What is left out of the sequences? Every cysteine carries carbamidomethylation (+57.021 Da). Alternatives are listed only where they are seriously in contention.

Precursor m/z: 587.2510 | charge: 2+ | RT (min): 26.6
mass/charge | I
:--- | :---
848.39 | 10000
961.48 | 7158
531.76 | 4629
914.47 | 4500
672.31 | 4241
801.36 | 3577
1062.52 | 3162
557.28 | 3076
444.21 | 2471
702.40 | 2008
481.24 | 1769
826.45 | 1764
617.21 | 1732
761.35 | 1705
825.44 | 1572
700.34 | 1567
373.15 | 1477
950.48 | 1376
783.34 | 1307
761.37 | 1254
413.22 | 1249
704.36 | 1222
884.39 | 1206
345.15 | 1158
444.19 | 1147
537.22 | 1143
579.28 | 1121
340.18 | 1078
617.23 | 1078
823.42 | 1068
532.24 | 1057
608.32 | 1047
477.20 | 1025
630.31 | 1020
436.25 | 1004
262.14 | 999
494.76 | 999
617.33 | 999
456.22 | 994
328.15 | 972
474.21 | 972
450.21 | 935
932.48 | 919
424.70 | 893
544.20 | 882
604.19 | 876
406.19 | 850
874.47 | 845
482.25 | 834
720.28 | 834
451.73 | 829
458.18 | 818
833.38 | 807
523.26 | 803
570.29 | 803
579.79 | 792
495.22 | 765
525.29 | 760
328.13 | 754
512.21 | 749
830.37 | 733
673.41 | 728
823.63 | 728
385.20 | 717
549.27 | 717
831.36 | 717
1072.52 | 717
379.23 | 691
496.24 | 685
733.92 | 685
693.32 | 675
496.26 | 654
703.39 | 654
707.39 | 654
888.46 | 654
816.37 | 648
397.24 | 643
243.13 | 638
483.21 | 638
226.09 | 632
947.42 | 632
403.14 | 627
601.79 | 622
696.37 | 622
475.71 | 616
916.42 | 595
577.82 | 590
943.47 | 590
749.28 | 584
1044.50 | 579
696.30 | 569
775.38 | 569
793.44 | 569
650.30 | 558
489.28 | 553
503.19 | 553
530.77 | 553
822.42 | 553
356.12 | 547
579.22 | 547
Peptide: (pyro)-QNFEDLHCK (99%)
Elemental formula: C50H72N14O17S; Precursor error: -3.9 ppm; Share of listed intensity explained: 17%; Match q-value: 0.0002; Protein: Rab GTPase-activating protein 1 (RABGAP1, Q9Y3P9); Neutral mass: 1172.487 Da; Residues the ladder does not order: Q1-F3, H7-K9
Labelled peaks: 444.21 y3, 557.28 y4, 672.31 y5, 801.36 y6, 373.15 b3, 617.21 b5, 328.15 y5-NH3(2+), 783.34 y6-H2O, 356.12 b3-NH3, 345.15 a3

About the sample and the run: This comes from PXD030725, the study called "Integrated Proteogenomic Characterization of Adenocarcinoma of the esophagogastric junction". The sample was obtained from Homo sapiens. Experimental condition: material: esophagogastric junction tissue. Digestion protease: trypsin. Measurements were performed with autoflex as the instrument.